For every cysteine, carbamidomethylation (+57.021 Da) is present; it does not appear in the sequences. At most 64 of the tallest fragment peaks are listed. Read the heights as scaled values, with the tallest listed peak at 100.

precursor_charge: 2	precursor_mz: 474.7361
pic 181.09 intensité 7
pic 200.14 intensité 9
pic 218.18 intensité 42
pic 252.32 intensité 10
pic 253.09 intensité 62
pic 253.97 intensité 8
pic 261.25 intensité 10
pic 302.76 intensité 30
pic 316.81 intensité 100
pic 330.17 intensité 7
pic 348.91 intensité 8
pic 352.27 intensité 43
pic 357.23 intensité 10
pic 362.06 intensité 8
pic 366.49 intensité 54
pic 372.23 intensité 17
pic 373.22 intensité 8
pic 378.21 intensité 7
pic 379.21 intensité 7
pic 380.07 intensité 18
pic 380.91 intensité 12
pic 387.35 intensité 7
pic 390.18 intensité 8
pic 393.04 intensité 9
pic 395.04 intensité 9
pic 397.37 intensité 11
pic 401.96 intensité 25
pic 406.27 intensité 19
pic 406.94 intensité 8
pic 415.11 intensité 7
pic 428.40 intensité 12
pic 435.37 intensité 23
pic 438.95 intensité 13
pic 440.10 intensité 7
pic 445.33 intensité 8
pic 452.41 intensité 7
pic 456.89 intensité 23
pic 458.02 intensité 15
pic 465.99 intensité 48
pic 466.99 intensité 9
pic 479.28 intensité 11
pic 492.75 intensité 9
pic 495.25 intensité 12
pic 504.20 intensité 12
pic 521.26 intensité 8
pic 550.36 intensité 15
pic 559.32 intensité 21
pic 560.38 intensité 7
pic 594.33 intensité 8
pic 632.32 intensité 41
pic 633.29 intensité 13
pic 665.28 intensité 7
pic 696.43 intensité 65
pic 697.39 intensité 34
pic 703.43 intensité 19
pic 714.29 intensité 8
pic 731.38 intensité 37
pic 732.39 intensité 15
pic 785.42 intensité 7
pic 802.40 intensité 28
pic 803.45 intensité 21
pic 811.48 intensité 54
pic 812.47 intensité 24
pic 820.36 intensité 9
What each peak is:
y2: 218.18
y4: 445.33
y5: 559.32
y6: 696.43
y6++: 348.91
y7: 811.48
y7++: 406.27
b2: 253.09
b3: 390.18
b4: 504.20
b5: 632.32
b5++: 316.81
b6: 731.38
b6++: 366.49
b7: 802.40
y2-H2O: 200.14
b3-H2O: 372.23
b6-NH3: 714.29
b7-NH3: 785.42
p-H2O++: 465.99
y5 iso1: 560.38
b5 iso1: 633.29
y6 iso1: 697.39
b6 iso1: 732.39
y7 iso1: 812.47
Top candidate: HDHNQVAK - 99%
Precursor error: +0.3 ppm | Explained intensity: 60% | Bond coverage: 7 of 7 | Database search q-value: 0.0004 | Stretches of unproven order: none

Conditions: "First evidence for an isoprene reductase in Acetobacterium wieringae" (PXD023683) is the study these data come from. Sample conditions: organism: enrichment culture (Acetobacterium wieringae and Comamonas sp.); material: cells; medium: H2/bicarbonate minimal medium; treatment: isoprene; time: 10 days. enzyme=trypsin. Tandem mass spectra were obtained on Orbitrap Fusion Lumos by means of HCD fragmentation. Fragment masses are of low resolution, good to about 0.5 m/z.